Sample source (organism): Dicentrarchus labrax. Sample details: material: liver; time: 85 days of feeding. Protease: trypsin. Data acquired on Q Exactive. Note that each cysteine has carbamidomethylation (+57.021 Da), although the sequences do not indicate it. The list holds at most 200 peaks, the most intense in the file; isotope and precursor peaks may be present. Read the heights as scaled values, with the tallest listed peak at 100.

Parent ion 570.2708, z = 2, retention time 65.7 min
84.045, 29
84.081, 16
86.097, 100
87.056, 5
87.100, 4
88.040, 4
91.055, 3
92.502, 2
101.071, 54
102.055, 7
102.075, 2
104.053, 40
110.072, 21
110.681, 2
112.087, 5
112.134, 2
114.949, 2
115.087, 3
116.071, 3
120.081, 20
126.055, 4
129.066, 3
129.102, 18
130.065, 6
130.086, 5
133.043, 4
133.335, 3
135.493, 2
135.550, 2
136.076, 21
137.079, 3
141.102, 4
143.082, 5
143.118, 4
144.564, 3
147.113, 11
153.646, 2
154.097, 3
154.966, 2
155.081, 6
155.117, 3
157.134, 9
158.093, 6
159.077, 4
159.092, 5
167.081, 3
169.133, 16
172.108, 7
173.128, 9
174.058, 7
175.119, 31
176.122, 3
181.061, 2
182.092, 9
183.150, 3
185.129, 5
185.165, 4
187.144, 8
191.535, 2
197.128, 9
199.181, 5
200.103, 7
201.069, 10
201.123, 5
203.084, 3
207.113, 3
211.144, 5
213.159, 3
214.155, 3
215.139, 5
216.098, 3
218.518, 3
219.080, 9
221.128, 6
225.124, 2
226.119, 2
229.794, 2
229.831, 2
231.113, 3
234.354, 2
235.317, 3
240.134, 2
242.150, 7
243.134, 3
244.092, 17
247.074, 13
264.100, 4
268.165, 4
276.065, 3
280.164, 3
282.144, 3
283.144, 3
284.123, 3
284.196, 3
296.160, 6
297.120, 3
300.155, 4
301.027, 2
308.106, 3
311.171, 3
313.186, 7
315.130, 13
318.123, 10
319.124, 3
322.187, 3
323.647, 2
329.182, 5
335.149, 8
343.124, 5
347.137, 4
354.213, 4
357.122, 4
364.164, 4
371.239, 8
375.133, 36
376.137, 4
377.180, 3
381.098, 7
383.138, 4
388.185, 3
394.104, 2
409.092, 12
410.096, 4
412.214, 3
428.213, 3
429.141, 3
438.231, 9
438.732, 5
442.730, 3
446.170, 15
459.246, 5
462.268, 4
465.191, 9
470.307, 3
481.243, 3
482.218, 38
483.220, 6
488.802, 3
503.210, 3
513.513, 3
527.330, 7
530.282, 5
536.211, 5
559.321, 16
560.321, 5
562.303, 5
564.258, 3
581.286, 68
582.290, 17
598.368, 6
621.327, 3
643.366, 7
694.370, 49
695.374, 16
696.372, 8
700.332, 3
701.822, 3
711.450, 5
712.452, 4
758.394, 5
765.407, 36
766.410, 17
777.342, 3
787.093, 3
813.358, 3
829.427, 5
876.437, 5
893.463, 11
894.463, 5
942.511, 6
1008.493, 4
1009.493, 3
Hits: {"MDQAIVFCR": "99%"}
Mods: only the fixed ones
Bond coverage: 8 of 8
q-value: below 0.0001
Protein: ATP-dependent RNA helicase (ddx1, A0A8C4F2C2)
Taxon: Dicentrarchus labrax
Measured neutral mass: 1138.527 Da
Identified fragments: 84.045 imm. Q-17; 86.097 imm. L/I; 87.100 imm. L/I+i; 88.040 imm. D; 101.071 imm. Q; 102.075 imm. Q+i; 104.053 imm. M; 112.087 imm. R-17; 120.081 imm. F; 133.043 imm. C(cam); 157.134 internal AI-28; 158.093 y1-17; 172.108 internal QA-28; 175.119 y1; 176.122 y1+i; 185.129 internal AI; 185.165 internal IV-28; 200.103 internal QA; 213.159 internal IV; 216.098 internal DQ-28; 219.080 a2; 244.092 internal DQ; 247.074 b2; 284.196 internal AIV; 308.106 internal FC; 313.186 internal QAI; 315.130 internal DQA; 318.123 y2-17; 319.124 y2-17+i; 335.149 y2; 347.137 a3; 357.122 b3-18; 375.133 b3; 376.137 b3+i; 428.213 internal DQAI; 429.141 b4-17; 446.170 b4; 465.191 y3-17; 482.218 y3; 483.220 y3+i; 564.258 y4-17; 581.286 y4; 582.290 y4+i; 694.370 y5; 695.374 y5+i; 696.372 y5+2i; 765.407 y6; 766.410 y6+i; 876.437 y7-17; 893.463 y7; 894.463 y7+i; 1008.493 y8; 1009.493 y8+i